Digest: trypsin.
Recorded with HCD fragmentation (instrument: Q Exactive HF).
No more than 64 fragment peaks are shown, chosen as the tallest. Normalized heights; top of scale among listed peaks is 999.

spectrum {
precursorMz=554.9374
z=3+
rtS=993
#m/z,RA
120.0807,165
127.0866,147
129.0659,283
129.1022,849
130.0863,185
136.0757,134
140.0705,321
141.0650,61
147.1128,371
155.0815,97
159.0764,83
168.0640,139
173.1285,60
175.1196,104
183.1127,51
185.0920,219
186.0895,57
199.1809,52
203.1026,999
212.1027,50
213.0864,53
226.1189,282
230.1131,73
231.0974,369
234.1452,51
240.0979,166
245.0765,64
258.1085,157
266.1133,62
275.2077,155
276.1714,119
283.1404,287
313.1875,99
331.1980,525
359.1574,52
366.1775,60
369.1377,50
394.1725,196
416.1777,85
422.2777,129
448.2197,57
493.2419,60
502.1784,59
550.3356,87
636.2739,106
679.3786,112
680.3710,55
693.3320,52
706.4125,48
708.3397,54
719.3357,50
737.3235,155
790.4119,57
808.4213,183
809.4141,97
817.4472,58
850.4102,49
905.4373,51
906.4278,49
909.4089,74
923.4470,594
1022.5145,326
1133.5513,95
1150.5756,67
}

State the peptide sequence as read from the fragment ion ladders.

Since the precursor at m/z 554.9374 has charge 3+, its neutral mass is 1661.790 Da.

y ions: C-terminus first, starting mass water plus a proton (19.018):
y1 147.1128: +128.0950 = K
y2 275.2077: +128.0949 = K
y3 422.2777: +147.0700 = F
y4 550.3356: +128.0579 = Q
y5 679.3786: +129.0430 = E
y6 808.4213: +129.0427 = E
y7 923.4470: +115.0257 = D
y8 1022.5145: +99.0675 = V
y9 1150.5756: +128.0611 = Q
Going from the last y ion to the whole peptide (MH+): 512.22 = an unresolved gap

With a proton (1.007) as the starting point, the b ladder from the N-terminus reads:
b2 231.0974: +230.0901 = a gap (could be E + T, or M + V, in either order)
b3 359.1574: +128.0600 = Q
b4 416.1777: +57.0203 = G

Across the two ladders, b 416.1777 to the complement of y 1150.5756: 97.05 = P

What the steps support is <gap 230.0901>QGPQVDEEQFKK; they leave the rest open.

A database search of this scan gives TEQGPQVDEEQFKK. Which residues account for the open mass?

Gap 230.0901 -> TE (230.090)
Total: 1661.790 Da calculated, 1661.790 Da from the precursor.

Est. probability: 0.99
Peak annotations: y1 at 147.1128; y2 at 275.2077; y3 at 422.2777; y4 at 550.3356; y5 at 679.3786; y6 at 808.4213; y7 at 923.4470; y8 at 1022.5145; y9 at 1150.5756; b2 at 231.0974; b3 at 359.1574; b4 at 416.1777; y1-H2O at 129.1022; y1-NH3 at 130.0863; y6-H2O at 790.4119; y7-H2O at 905.4373; y7-NH3 at 906.4278; y9-NH3 at 1133.5513; y12-NH3 2+ at 708.3397; b2-H2O at 213.0864; a2 at 203.1026; int GP-CO at 127.0866; int GP at 155.0815; int QG at 186.0895; int PQ at 226.1189; int DE at 245.0765; int FK at 276.1714; int QGP at 283.1404; int DEEQ at 502.1784; F immonium at 120.0807
Likely co-fragmented peptide: GAELTGSDMAR/2 at m/z 554.26, with b2 at 129.0659; y1 at 175.1196; b3 at 258.1085; y6 at 636.2739; y7 at 737.3235; y8 at 850.4102